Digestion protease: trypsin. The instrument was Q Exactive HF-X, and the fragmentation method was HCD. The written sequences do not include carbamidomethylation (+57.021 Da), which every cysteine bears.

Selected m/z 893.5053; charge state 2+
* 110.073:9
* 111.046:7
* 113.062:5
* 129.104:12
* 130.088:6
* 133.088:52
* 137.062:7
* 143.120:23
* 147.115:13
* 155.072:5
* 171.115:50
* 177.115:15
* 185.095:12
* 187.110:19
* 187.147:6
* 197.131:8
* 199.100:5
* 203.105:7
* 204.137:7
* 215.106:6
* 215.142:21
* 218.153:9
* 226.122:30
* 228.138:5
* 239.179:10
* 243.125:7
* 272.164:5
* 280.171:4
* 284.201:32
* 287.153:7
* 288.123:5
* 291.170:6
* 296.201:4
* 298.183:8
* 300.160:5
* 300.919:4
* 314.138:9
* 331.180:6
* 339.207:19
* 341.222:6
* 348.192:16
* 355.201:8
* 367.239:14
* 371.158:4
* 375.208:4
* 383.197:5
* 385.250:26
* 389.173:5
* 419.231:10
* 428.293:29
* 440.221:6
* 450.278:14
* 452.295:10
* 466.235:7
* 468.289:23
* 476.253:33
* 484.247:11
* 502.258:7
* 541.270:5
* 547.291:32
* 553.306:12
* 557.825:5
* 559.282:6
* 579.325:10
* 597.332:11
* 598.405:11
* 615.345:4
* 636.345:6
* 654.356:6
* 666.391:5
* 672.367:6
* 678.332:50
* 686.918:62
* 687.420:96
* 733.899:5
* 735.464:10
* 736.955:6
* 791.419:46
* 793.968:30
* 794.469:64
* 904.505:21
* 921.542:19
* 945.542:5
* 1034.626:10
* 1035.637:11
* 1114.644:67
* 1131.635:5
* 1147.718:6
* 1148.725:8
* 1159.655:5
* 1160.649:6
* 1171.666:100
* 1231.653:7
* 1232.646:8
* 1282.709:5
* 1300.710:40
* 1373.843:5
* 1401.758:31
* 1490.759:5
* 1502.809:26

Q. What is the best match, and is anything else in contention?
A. AVITTEGPLLIMAGAGSGK
Posterior probability: 99%

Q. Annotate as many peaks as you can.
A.
ion	m/z
y1-H2O	129.104
y1-NH3	130.088
a2	143.120
y1	147.115
b2	171.115
int(TT-H2O)	185.095
y2-NH3	187.110
int(IT-CO)	187.147
int(IT-H2O)	197.131
int(TT)	203.105
y2	204.137
int(IT)	215.142
b3	284.201
int(TEG)	288.123
y3	291.170
y4	348.192
b4-H2O	367.239
b4	385.250
int(TTEG)	389.173
y5	419.231
b5-H2O	468.289
y6	476.253
y7	547.291
y12²⁺	557.825
b6-H2O	597.332
b6	615.345
b7-H2O	654.356
b7	672.367
y8	678.332
y9	791.419
y10	904.505
y12	1114.644
y13	1171.666
y14-H2O	1282.709
y14	1300.710
y15	1401.758
y16	1502.809

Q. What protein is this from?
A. ATP-dependent DNA helicase (pcrA, A0A2X0S2N2, Brochothrix thermosphacta), residues 19 to 37.